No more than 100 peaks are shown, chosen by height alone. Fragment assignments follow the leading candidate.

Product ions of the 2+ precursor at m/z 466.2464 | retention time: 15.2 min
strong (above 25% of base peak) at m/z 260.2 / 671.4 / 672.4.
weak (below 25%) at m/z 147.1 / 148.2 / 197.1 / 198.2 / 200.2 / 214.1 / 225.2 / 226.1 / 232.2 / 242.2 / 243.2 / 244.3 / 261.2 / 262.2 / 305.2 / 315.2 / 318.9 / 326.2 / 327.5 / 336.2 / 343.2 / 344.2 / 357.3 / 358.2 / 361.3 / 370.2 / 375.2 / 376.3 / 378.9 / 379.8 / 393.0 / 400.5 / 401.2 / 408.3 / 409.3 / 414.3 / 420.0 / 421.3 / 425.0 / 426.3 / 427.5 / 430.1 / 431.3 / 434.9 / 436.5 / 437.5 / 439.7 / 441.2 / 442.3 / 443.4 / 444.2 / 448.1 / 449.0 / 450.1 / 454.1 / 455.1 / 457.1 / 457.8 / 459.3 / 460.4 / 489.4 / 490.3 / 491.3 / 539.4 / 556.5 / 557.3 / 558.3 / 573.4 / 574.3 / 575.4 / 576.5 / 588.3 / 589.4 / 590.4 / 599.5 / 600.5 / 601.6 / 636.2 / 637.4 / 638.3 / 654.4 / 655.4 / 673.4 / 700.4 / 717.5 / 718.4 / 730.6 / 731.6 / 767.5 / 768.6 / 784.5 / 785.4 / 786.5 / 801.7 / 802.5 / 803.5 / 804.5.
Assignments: 147.1 [y1] | 260.2 [y2] | 375.2 [y3] | 442.3 [b4] | 557.3 [b5] | 672.4 [b6] | 785.4 [b7] | 242.2 [y2-H2O] | 457.1 [p-H2O^2] | 376.3 [y3+i] | 443.4 [b4+i] | 558.3 [b5+i] | 673.4 [b6+i] | 786.5 [b7+i]
Candidates, best first:
1) GREVN[Deamidated]DLK - very high
Mods: deamidation on N5
Theoretical neutral mass: 930.4771 Da
Bond coverage: 4 of 7
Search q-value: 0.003
Measured neutral mass: 930.478 Da
Order taken from the database: G1-V4

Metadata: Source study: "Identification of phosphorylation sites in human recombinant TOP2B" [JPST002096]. Organism of origin: Homo sapiens. Experimental condition: strain: HEK293 (protein source); material: recombinant deubiquitinated TOP2B protein, gel band; treatment: none (ERK storage buffer); method: nano C18 LC-MS/MS, LTQ-Orbitrap Velos Pro, CID top-10. Proteins were proteolysed with trypsin. The spectra were recorded with CID fragmentation. Fragment masses are of low resolution, good to about 0.5 m/z.